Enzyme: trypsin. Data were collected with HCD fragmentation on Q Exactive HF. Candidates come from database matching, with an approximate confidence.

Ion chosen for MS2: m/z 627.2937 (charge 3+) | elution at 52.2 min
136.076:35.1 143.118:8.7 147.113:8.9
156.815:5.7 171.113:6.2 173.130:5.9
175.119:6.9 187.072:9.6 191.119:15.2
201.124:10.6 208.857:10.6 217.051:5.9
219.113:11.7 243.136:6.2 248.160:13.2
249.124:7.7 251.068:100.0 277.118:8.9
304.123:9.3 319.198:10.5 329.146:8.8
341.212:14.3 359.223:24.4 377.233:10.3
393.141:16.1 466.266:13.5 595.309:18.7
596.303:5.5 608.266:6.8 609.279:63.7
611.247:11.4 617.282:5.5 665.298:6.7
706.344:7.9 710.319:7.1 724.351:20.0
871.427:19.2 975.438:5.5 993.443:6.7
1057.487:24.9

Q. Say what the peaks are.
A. 136.08 = Imm-Y, 147.11 = y1, 191.12 = a2, 219.11 = b2, 248.16 = y2, 319.20 = y3, 329.15 = internal-NDV, 393.14 = internal-YND, 466.27 = y4, 595.31 = y5, 611.25 = b5, 706.34 = y6-H2O, 710.32 = b6, 724.35 = y6, 871.43 = y7, 1057.49 = y9

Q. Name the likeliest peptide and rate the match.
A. AFYNDVLGEFEEFATK
Assignment confidence: almost certain, 99%

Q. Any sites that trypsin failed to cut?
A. No site was missed.

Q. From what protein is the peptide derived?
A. Ornithine aminotransferase (pdam_00012365, A0A3M6TIQ1, Pocillopora damicornis), residues 107 to 122; number of other genes with the same peptide: 1.